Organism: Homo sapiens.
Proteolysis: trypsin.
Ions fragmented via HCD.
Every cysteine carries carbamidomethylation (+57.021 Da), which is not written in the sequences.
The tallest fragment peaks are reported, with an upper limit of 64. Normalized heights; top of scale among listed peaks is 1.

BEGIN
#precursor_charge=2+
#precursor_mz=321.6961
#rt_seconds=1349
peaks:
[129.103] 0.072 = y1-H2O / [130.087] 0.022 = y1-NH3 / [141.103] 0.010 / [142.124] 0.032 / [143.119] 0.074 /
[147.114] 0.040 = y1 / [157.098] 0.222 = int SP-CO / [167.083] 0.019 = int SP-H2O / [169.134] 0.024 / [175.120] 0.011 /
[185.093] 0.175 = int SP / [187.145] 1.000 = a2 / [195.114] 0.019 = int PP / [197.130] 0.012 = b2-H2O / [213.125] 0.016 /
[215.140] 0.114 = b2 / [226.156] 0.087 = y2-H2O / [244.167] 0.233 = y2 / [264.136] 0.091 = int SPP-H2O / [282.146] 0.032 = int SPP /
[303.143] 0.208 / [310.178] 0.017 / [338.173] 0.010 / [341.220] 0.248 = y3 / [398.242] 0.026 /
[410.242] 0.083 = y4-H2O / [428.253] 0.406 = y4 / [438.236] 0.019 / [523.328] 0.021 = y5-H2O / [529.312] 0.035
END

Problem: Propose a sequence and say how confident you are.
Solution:
1. TLSPPK | 0.95

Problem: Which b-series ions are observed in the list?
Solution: b2.

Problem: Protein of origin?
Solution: Leucine-rich repeat-containing protein 45 (LRRC45, Q96CN5), residues 665 to 670 (shared; other genes: 1).

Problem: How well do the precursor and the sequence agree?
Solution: From the calculated m/z, 321.6947, an error of +4.4 ppm follows.

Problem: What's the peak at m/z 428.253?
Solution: What appears at m/z 428.253 is y4, namely the last 4 residues (SPPK), charge 1+.